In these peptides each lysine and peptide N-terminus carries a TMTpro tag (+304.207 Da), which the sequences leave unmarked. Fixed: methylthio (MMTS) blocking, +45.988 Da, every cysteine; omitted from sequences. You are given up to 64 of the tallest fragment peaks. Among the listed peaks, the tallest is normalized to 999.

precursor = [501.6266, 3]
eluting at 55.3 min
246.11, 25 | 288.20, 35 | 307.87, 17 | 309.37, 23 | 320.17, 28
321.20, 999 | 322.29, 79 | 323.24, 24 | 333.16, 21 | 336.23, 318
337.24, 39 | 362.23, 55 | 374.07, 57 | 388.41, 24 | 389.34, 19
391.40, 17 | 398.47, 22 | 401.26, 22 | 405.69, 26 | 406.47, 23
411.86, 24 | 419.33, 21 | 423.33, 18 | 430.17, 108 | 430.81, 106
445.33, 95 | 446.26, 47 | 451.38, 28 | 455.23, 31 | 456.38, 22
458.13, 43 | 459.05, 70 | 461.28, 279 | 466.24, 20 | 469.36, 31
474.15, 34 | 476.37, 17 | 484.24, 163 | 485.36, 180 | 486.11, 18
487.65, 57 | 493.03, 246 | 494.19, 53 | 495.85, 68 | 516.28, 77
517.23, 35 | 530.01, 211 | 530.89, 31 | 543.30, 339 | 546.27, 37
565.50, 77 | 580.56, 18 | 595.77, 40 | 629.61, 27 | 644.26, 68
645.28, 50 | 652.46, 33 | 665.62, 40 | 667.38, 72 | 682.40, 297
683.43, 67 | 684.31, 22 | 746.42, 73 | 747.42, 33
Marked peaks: y2 +AR at 246.11 | y4 +AQ at 445.33 | y5 +A at 516.28 | y6 +Q at 644.26 | b4 at 746.42 | b5++ +L at 430.17 | b7++ +QA at 530.01 | b6-H2O++ at 485.36 | a2 at 461.28 | y5 13C at 517.23 | b4 13C at 747.42
Suggested sequence: ALQELQAAQAR - 90%
Precursor error: +2.8 ppm
Matched intensity: 22%
Cleavages seen: 5 of 10
Protein match: KN motif and ankyrin repeat domain-containing protein 2 (KANK2, Q63ZY3)
Residues: 299-309
Taxon: Homo sapiens
Order not shown by the fragments: A1-E4, A8-Q9, A10-R11

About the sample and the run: The sample originates from Homo sapiens. Conditions of this sample: strain: neuroblastoma cell line expressing inducible ALK-BirA*; material: cells; extract: streptavidin pull-down of biotinylated proteins. The digesting enzyme was trypsin. Instrument and fragmentation method: Orbitrap Fusion Lumos, CID. Fragment masses are of low resolution, good to about 0.5 m/z.